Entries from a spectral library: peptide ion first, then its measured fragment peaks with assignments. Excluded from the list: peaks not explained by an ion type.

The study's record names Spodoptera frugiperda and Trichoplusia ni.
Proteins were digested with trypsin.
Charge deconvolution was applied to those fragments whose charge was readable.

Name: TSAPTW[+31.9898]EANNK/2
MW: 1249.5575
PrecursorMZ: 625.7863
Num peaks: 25
129.102 39 y1-H2O
130.086 16 y1-NH3
141.102 9 internal AP-CO
147.113 18 y1
161.092 20 a2
169.097 7 internal AP
171.076 84 b2-H2O
171.112 17 internal PT-CO
181.096 5 internal PT-H2O
189.087 17 b2
199.107 10 internal PT
242.113 28 b3-H2O
261.155 9 y2
375.198 8 y3
399.163 5 internal PTW[+31.9898]-H2O
417.178 7 internal PTW[+31.9898]
446.235 16 y4
546.216 9 internal PTW[+31.9898]E
575.277 10 y5
617.255 9 internal PTW[+31.9898]EA
776.320 9 y6-NH3
793.348 14 y6
894.393 28 y7
991.446 100 y8
1062.487 10 y9
Confidence: fairly high

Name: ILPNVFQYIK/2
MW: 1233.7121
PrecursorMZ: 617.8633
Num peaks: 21
120.081 68 immonium F
129.102 42 y1-H2O
130.086 27 y1-NH3
136.076 25 immonium Y
147.113 56 y1
199.180 100 a2
227.175 25 b2
260.197 15 y2
311.171 48 internal PNV
423.260 27 y3
439.199 13 internal FQY
458.240 15 internal PNVF
534.294 9 y4-NH3
551.321 16 y4
586.296 27 internal PNVFQ
698.388 53 y5
749.361 27 internal PNVFQY
797.455 36 y6
911.497 55 y7
991.521 11 y8-NH3
1008.550 92 y8
Confidence: high